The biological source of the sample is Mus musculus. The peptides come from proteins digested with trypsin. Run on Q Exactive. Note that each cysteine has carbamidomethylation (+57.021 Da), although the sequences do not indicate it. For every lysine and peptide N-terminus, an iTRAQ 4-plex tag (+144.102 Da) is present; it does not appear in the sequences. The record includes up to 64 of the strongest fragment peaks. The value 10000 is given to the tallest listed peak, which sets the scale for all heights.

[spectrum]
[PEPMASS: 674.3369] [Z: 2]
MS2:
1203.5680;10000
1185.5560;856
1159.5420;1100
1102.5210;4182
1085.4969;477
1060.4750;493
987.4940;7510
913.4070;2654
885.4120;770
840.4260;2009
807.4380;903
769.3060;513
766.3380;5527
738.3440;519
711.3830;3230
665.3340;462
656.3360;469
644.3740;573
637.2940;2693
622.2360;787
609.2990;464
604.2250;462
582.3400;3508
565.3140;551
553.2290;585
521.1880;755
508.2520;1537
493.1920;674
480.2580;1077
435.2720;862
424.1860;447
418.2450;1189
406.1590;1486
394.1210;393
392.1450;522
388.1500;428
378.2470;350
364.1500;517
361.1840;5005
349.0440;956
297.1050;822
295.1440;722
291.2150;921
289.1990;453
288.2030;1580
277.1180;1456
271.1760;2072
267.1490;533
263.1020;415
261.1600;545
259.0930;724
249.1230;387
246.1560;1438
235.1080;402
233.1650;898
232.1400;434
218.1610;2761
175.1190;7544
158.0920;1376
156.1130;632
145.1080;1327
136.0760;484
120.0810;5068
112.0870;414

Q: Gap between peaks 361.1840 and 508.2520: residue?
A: The peaks are 147.0680 apart, matching phenylalanine (F) with residue mass 147.0684.

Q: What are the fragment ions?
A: 175.1190 y1 +R | 288.2030 y2 +L | 435.2720 y3 +F | 582.3400 y4 +F | 711.3830 y5 +E | 840.4260 y6 +E | 987.4940 y7 +F | 1102.5210 y8 +D | 246.1560 b1 +T | 361.1840 b2 +D | 508.2520 b3 +F | 637.2940 b4 +E | 766.3380 b5 +E | 913.4070 b6 +F | 1060.4750 b7 +F | 158.0920 y1-NH3 | 271.1760 y2-NH3 | 418.2450 y3-NH3 | 565.3140 y4-NH3 | 1085.4969 y8-NH3 | 218.1610 a1 | 480.2580 a3 | 609.2990 a4 | 738.3440 a5 | 885.4120 a6 | 665.3340 parent-H2O++ | 233.1650 internal FL-CO | 235.1080 internal DF-CO | 249.1230 internal FE-CO | 259.0930 internal EE | 261.1600 internal FL | 263.1020 internal DF | 267.1490 internal FF-CO | 277.1180 internal FE | 295.1440 internal FF | 388.1500 internal FEE-H2O | 392.1450 internal DFE | 406.1590 internal FEE | 424.1860 internal EFF | 521.1880 internal DFEE | 553.2290 internal FEEF | 112.0870 Imm-R-NH3 | 120.0810 Imm-F | 145.1080 intact tag

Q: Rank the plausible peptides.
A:
  TDFEEFFLR: 99%

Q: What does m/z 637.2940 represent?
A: The signal at m/z 637.2940 corresponds to b4, namely the first 4 residues (TDFE), charge 1+.

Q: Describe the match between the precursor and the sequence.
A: -2.7 ppm, based on a calculated m/z of 674.3387.

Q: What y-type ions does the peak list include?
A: y1, y2, y3, y4, y5, y6, y7 and y8.